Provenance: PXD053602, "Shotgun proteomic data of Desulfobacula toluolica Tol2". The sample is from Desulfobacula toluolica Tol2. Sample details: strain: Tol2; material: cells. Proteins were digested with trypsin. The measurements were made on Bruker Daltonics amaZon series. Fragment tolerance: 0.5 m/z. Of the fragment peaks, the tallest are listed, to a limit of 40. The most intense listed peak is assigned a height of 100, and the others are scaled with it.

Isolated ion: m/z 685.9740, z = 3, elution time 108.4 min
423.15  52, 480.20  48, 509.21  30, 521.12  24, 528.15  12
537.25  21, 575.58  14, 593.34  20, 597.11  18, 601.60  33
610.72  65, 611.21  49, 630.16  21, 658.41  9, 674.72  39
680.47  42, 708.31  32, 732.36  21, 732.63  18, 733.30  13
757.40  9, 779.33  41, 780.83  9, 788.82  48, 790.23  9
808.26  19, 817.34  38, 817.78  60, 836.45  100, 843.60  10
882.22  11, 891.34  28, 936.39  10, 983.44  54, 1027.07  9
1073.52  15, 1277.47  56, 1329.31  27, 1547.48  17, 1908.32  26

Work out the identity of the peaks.
836.45 = y8+ | 610.72 = b11++ | 817.78 = b16++ | 1277.47 = b12+ | 983.44 = y9+ | 423.15 = y3+ | 480.20 = y4+ | 788.82 = b15++ | 779.33 = y7+ | 674.72 = b13++ | 708.31 = y6+ | 509.21 = b9++ | 891.34 = b17++ | 521.12 = y10++ | 630.16 = b12-H2O++ | 732.36 = b14++ | 537.25 = b10++ | 593.34 = y5+ | 808.26 = b16-H2O++ | 1073.52 = b10+ | 528.15 = b10-H2O++ | 936.39 = y17++

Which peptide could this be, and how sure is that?
LADYHVTESGFGADIGFEK
Estimated probability: 0.99

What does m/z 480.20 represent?
The peak at m/z 480.20 is assigned to y4+, which represents the last 4 residues (GFEK), charge 1+.

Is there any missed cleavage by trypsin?
The peptide contains none.

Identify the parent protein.
Formate--tetrahydrofolate ligase (fhs, K0NKT5), residues 317 to 335.